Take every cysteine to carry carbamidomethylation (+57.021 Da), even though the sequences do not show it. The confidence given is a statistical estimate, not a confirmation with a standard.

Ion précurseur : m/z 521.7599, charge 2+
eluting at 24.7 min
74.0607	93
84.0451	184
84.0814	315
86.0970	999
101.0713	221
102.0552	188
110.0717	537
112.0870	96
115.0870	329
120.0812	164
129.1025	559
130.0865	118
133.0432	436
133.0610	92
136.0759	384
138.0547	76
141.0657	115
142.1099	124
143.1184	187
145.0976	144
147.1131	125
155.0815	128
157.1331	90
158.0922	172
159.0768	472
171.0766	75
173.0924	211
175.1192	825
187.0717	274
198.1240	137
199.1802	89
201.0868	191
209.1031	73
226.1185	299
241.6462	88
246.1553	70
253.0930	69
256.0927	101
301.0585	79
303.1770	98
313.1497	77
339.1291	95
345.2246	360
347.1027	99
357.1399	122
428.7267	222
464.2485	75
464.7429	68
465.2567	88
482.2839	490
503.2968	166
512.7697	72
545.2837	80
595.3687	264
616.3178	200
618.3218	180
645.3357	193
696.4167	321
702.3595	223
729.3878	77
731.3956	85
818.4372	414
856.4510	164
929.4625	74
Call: DACTLHGLR, very high
Mods: only the fixed ones; Chemical formula: C42H71N15O14S; Calculated mass: 1041.5026 Da; Precursor mass error: +2.6 ppm; Backbone bonds with an ion: 7 of 8; From protein: Uncharacterized protein (OGH68_27765, A0ABY6IG43); Residues: 140-148
Marked peaks: 86.0970: Imm-L/I; 175.1192: y1; 110.0717: Imm-H; 482.2839: y4; 159.0768: a2; 133.0432: Imm-C(cam); 345.2246: y3; 696.4167: y6; 187.0717: b2; 595.3687: y5; 428.7267: y7^2+; 158.0922: y1-NH3; 856.4510: y7; 347.1027: b3; 112.0870: Imm-R-NH3; 74.0607: Imm-T; 241.6462: y4^2+; 465.2567: y4-NH3; 464.2485: y8^2+

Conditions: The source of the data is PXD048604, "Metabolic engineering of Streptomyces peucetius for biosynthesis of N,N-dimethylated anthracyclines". The sample derives from Streptomyces peucetius subsp. caesius. The proteins had been digested by trypsin. The spectra come from Q Exactive HF, and fragmentation was by HCD.